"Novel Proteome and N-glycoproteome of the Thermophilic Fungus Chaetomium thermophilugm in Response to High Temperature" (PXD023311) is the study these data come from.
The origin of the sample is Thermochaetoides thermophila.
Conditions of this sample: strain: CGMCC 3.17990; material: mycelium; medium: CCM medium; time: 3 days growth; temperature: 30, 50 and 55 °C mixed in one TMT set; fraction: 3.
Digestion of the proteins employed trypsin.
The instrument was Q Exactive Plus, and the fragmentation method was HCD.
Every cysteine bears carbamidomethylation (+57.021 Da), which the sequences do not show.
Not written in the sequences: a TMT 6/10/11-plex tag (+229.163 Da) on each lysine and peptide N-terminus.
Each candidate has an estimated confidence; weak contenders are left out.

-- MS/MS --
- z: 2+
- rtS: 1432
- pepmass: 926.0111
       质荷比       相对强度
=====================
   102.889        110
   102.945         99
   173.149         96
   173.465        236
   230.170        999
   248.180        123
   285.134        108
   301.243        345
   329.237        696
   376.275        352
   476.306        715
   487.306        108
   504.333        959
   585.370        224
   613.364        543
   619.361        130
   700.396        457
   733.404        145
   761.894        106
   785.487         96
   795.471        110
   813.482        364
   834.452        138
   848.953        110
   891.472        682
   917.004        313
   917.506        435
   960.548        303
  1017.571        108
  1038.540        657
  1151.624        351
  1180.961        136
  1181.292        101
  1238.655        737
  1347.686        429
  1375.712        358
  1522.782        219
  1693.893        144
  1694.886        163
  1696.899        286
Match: VFHSLFGTNDQK, secure, 99%
Modified residues: only the fixed ones | Molecular formula: C79[13C]8H133N19[15N]2O23 | Calculated mass: 1850.0092 Da | Precursor error: -0.9 ppm | Share of listed intensity explained: 87% | Order not fixed by the main ion series: none
Peak labels: 376.28 (y1) | 504.33 (y2) | 619.36 (y3) | 733.40 (y4) | 834.45 (y5) | 891.47 (y6) | 1038.54 (y7) | 1151.62 (y8) | 1238.66 (y9) | 1375.71 (y10) | 1522.78 (y11) | 761.89 (y11++) | 329.24 (b1) | 476.31 (b2) | 613.36 (b3) | 700.40 (b4) | 813.48 (b5) | 960.55 (b6) | 1017.57 (b7) | 1347.69 (b10) | 487.31 (y2-NH3) | 795.47 (b5-H2O) | 301.24 (a1) | 585.37 (a3) | 785.49 (a5) | 917.00 (precursor-H2O++) | 285.13 (int(FH)) | 230.17 (intact tag) | 917.51 (precursor-H2O++ M+1)